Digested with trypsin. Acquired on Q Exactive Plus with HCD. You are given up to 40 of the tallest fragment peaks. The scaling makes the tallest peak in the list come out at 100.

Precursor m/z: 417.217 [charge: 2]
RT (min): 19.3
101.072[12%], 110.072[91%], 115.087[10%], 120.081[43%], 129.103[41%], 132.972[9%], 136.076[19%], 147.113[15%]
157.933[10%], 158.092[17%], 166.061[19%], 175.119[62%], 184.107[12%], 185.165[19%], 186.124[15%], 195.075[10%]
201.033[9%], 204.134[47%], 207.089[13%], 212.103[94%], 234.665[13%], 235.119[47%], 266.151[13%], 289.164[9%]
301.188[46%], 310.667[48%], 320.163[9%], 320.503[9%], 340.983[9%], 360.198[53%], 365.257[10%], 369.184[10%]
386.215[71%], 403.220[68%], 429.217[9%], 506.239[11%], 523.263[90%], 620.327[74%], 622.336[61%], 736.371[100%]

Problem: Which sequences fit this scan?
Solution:
1) PNVYANR (secure)

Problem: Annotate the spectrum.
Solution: 175.12 [y1] | 289.16 [y2] | 360.20 [y3] | 523.26 [y4] | 622.34 [y5] | 736.37 [y6] | 212.10 [b2] | 158.09 [y1-NH3] | 506.24 [y4-NH3] | 195.08 [b2-NH3] | 184.11 [a2] | 136.08 [imm. Y]

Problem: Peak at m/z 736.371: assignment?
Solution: The signal at m/z 736.371 is annotated y6: the last 6 residues (NVYANR), charge 1+.

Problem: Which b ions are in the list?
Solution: b2.

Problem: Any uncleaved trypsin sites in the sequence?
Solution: Count: 0.

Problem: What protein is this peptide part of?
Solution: Protein-glutamine gamma-glutamyltransferase K (TGM1, P22735), residues 567 to 573.